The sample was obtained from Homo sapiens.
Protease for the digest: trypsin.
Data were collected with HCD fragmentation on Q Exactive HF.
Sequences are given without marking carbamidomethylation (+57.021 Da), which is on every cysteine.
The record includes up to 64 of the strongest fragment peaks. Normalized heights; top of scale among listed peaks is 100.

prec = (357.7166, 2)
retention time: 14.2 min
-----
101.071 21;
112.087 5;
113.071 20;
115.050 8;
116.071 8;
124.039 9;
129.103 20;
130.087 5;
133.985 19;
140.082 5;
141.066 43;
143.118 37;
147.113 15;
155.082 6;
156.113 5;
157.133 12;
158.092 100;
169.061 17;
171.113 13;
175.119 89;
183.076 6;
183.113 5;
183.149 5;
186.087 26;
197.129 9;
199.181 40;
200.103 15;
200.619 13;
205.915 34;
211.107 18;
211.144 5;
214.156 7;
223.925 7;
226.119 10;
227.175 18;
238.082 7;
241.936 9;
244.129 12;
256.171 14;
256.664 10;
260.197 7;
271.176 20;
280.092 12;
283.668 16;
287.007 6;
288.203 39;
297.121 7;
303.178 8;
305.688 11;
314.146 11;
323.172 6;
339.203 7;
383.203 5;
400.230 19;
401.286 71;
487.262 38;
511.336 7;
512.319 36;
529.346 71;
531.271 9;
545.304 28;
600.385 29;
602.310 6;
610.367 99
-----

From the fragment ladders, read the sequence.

The precursor ion at m/z 357.7166 carries charge 2+, so its neutral mass is 713.419 Da.

The y-ion series, read from the C-terminus, with a start of 19.018 (water plus a proton):
y1 175.119: +156.101 = R
y2 288.203: +113.084 = L/I
y3 401.286: +113.083 = L/I
y? 529.346: +128.060 = a gap (could be Q, or A + G, in either order)
y? 600.385: +71.039 = A
Mass difference, last y ion to MH+: 114.04 = N

The b-ion series, read from the N-terminus, with a start of 1.007 (one proton):
b2 186.087: +185.080 = a gap (could be A + N, or G + Q, in either order)
b? 314.146: +128.059 = a gap (could be Q, or A + G, in either order)
Last b ion to MH+ minus water: 382.27 = an unassigned stretch

So far the sequence reads NA<gap 128.059>LLR, with masses in place of the unread parts. Each L may be isoleucine.

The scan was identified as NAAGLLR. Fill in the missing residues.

AG weighs 128.059, for the gap of 128.059.
Peptide mass: 713.418 Da (calculated).

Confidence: very likely
Peaks accounted for:
175.12	y1
288.20	y2
401.29	y3
529.35	y5
600.39	y6
186.09	b2
314.15	b4
271.18	y2-NH3
512.32	y5-NH3
256.66	y5-NH3^2+
169.06	b2-NH3
297.12	b4-NH3
158.09	a2
143.12	int(GL-CO)
171.11	int(GL)
199.18	int(LL-CO)
200.10	int(AAG)
227.18	int(LL)
112.09	imm(R-NH3)